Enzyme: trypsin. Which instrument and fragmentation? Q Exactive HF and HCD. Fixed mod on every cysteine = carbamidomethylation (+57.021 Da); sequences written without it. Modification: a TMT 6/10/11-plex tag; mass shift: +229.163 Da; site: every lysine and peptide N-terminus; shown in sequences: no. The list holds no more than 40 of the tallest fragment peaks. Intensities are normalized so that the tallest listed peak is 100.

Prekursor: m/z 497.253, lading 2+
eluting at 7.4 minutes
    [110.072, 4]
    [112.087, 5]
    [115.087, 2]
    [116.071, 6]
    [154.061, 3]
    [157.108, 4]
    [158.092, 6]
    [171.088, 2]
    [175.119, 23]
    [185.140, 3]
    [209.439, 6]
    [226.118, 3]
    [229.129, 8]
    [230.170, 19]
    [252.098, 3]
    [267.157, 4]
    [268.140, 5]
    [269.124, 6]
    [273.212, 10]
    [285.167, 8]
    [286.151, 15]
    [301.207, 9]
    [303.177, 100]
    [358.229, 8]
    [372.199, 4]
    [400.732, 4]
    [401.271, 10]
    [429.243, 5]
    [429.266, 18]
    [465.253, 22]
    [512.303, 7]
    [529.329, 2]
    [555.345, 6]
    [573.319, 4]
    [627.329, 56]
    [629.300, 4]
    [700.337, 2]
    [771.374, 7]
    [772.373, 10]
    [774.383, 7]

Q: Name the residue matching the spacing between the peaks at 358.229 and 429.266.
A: The interval measures 71.037 and matches alanine (A), residue mass 71.037.

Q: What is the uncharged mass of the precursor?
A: Take the m/z, subtract 1.00728, multiply what remains by 2, and you get 992.491 Da.

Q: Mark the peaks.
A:
112.087 → imm. R-NH3
157.108 → y1-H2O
158.092 → y1-NH3
175.119 → y1
230.170 → intact tag
273.212 → a1
285.167 → y2-H2O
286.151 → y2-NH3
301.207 → b1
303.177 → y2
358.229 → b2
401.271 → a3
429.266 → b3
465.253 → prec-CH4SO++
512.303 → b4-CH4SO
627.329 → b5-CH4SO
629.300 → y6-CH4SO

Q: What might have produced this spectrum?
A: AGAM(ox)DQR [99%]